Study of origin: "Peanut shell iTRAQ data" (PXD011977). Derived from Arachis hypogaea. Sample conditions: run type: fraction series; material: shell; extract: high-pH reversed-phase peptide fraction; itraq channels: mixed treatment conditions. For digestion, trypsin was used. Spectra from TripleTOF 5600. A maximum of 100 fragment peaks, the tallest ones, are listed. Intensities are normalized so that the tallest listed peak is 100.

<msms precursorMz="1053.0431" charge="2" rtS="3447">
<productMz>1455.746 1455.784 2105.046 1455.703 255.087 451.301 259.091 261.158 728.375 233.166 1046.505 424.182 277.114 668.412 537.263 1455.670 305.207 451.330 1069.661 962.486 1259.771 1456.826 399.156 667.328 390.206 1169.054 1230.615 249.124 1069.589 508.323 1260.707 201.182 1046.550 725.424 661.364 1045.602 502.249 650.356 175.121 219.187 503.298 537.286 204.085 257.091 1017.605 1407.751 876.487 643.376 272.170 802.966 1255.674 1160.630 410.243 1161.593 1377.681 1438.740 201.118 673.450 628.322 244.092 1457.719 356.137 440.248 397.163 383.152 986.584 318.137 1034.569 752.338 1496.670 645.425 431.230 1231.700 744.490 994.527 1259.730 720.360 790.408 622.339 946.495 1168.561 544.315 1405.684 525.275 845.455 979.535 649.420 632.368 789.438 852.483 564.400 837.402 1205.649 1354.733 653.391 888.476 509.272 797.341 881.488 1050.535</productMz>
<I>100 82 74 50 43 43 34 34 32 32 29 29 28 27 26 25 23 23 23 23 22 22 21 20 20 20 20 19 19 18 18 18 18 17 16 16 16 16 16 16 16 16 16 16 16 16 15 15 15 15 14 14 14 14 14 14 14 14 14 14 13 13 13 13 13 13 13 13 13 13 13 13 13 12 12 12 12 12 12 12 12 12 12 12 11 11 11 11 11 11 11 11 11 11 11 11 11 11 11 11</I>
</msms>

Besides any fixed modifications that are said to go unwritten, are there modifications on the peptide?
None to report.

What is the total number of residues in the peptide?
The peptide has 17 residues.

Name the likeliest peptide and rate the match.
LFEFLPQAIQEQLMLER (confidence 99%)

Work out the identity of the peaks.
y1 (175.121), a2 (233.166), b2 (261.158), b3 (390.206), a4 (509.272), b4 (537.263), b5 (650.356), y5 (661.364), y12^2+ (728.375), y6 (789.438), b8 (946.495), y8 (1046.550), y12-NH3 (1438.740), y12 (1455.746)

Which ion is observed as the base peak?
The ion observed at m/z 1455.746 is y12. It represents the last 12 residues (PQAIQEQLMLER), charge 1+.

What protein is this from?
Pyrophosphate--fructose 6-phosphate 1-phosphotransferase subunit beta (PFP-BETA, A0A445DJS6), residues 444 to 460.